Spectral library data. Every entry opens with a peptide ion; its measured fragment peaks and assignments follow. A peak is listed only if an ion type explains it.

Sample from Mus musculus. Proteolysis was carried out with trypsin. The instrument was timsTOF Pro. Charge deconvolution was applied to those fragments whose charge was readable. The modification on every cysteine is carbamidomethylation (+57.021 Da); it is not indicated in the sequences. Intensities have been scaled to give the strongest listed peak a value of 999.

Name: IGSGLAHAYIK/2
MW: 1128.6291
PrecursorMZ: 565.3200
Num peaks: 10
423.253 284 y3
480.274 182 y9^2
494.295 219 y4
631.362 598 y5
689.373 873 b8-18
702.394 999 y6
842.457 271 a9
870.452 724 b9
959.531 489 y9
1016.556 460 y10
Confidence: 0.99

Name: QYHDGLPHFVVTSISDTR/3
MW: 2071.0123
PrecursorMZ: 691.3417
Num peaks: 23
276.164 77 y2
466.209 64 b8-17^2
474.728 29 b8^2
478.226 32 y4
527.181 35 b4-17
597.781 90 b10^2
631.323 61 y11^2
678.331 232 y6
764.911 61 y14^2
779.387 248 y7
822.428 37 y15^2
878.454 290 y8
889.937 69 b16-18^2
890.960 67 y16^2
977.528 279 y9
1078.466 84 b9-17
1095.495 396 b9
1124.603 55 y10
1177.538 195 b10-17
1358.689 169 y12
1464.703 96 b13-17
1943.956 56 y17
2072.013 999 precursor
Confidence: 0.99